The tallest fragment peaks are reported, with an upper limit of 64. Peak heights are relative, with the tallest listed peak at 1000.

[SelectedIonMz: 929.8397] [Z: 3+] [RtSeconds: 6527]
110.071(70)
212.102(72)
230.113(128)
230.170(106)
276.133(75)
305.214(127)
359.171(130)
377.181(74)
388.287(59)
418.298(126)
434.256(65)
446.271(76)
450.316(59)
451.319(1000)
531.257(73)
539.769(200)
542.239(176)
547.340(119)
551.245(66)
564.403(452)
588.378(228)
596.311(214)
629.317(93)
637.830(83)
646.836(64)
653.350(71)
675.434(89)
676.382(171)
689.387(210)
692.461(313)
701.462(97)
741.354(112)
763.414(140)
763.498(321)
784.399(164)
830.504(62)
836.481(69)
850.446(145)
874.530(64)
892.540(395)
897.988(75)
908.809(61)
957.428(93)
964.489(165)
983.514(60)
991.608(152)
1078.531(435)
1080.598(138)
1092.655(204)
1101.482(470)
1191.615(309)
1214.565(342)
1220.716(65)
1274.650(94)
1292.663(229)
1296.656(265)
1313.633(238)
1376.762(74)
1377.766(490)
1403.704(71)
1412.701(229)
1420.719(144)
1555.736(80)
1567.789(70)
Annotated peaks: 451.32 -> y1 +K[TMTpro], 564.40 -> y2 +L, 692.46 -> y3 +Q, 763.50 -> y4 +A, 892.54 -> y5 +E, 991.61 -> y6 +V, 1092.66 -> y7 +T, 1220.72 -> y8 +Q, 418.30 -> b1 +[TMTpro]-L, 547.34 -> b2 +E, 676.38 -> b3 +E, 763.41 -> b4 +S, 850.45 -> b5 +S, 964.49 -> b6 +N, 1078.53 -> b7 +N, 1191.62 -> b8 +L, 1292.66 -> b9 +T, 1420.72 -> b10 +Q, 1567.79 -> b11 +F, 675.43 -> y3-NH3, 874.53 -> y5-H2O, 1274.65 -> b9-H2O, 1403.70 -> b10-NH3, 212.10 -> int. TQ-H2O, 230.11 -> int. TQ, 276.13 -> int. QF, 359.17 -> int. TQF-H2O, 377.18 -> int. TQF, 305.21 -> whole tag
Candidate: [TMTpro]-LEESSNNLTQFQTVEAQLK[TMTpro]
Certainty: 99%
Runners-up: none close
Elemental formula: C109[13C]14H201N27[15N]4O41
Calculated mass: 2786.4947 Da
Error: +0.9 ppm
Bond coverage: 18 of 18
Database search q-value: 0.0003
Taxon: Homo sapiens
Order not shown by the fragments: none
Likely also present: [TMTpro]-EFC[Carbamidomethyl]TDSGLVVPSISYELHK[TMTpro] (3+), giving 588.38 -> y2, 701.46 -> y3, 741.35 -> b3, 830.50 -> y4, 957.43 -> b5, 1080.60 -> y6, 1101.48 -> b7, 1214.57 -> b8, 1313.63 -> b9, 1377.77 -> y9, 1412.70 -> b10

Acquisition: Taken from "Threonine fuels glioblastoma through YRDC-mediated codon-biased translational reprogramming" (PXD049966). Species of origin: Homo sapiens. The study asks how threonine and the tRNA t6A-modifying enzyme YRDC support elevated translation in glioblastoma stem cells. Proteomes of patient-derived glioblastoma stem cells grown in control or threonine-altered medium were compared using multiplexed TMTpro labelling. Conditions of this sample: strain: GSC456; material: glioblastoma stem cells; health: glioblastoma; fraction: 04. The proteins were cleaved with trypsin. Instrument: Orbitrap Fusion Lumos, HCD.